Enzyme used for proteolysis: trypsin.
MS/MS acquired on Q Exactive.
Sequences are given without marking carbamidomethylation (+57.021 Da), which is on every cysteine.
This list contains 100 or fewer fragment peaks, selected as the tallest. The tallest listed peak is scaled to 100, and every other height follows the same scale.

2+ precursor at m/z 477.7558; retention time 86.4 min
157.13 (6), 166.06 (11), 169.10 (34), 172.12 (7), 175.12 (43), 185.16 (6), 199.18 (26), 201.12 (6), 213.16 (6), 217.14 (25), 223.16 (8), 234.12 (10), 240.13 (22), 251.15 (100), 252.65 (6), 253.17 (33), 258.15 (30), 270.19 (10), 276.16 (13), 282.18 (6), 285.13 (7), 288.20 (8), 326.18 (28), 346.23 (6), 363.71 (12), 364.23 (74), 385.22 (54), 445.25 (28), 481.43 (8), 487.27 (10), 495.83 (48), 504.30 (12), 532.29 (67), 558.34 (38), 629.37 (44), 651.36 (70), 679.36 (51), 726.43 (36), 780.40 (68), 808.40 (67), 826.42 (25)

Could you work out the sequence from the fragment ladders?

Taking the precursor at m/z 477.7558 with its charge of 2+, we get a neutral mass of 953.497 Da.

With a proton (1.007) as the starting point, the b ladder from the N-terminus reads:
b2 270.19: +269.18 = a gap consistent with L/I + R
b3 385.22: +115.03 = D
b4 532.29: +147.07 = F
b5 679.36: +147.07 = F
b6 808.40: +129.04 = E
From the final b ion to the full peptide (MH+, water subtracted): 128.09 = K

So far the sequence reads {269.18}DFFEK, with masses in place of the unread parts.

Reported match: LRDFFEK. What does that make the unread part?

- LR: calculated 269.185, observed 269.18
The peptide's calculated mass is 953.497 Da.

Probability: 0.95
Ion assignments:
m/z 276.16: y2
m/z 270.19: b2
m/z 385.22: b3
m/z 532.29: b4
m/z 679.36: b5
m/z 808.40: b6
m/z 258.15: y2-H2O
m/z 253.17: b2-NH3
m/z 504.30: a4
m/z 651.36: a5
m/z 780.40: a6